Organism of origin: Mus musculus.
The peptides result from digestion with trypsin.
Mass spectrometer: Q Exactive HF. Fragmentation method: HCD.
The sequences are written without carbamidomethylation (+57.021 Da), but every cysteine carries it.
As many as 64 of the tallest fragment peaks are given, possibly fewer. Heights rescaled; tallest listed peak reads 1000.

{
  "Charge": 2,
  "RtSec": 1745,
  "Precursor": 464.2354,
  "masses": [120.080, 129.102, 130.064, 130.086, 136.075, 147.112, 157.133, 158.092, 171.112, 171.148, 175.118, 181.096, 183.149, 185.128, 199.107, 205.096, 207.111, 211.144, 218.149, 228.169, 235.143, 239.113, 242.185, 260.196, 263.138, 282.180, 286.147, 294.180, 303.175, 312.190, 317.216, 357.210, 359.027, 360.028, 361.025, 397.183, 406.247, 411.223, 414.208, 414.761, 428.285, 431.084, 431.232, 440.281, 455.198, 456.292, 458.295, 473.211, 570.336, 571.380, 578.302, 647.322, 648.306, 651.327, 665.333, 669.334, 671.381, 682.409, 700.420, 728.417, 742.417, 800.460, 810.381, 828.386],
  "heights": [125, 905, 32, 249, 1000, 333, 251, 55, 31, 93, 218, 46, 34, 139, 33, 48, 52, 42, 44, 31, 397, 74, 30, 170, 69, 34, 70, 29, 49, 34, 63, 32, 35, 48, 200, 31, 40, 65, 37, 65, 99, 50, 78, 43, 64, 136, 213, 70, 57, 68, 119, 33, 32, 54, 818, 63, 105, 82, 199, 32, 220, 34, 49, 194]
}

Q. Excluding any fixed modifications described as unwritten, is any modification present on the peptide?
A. No modifications to list.

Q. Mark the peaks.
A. 175.118 [y(1) +R] | 303.175 [y(2) +Q] | 431.232 [y(3) +Q] | 578.302 [y(4) +F] | 665.333 [y(5) +S] | 263.138 [b(2) +VY] | 158.092 [y(1)-NH3] | 286.147 [y(2)-NH3] | 414.208 [y(3)-NH3] | 647.322 [y(5)-H2O] | 648.306 [y(5)-NH3] | 810.381 [y(6)-H2O] | 235.143 [a(2)] | 120.080 [imm(F)] | 136.075 [imm(Y)]

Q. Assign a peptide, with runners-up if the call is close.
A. VYSFQQR (prob. 99%)
Likely interfering peptide: ALATNPALR, 2+, precursor 463.77. Ions: 185.128 [b(2)] | 357.210 [b(4)] | 456.292 [y(4)] | 570.336 [y(5)] | 671.381 [y(6)] | 742.417 [y(7)]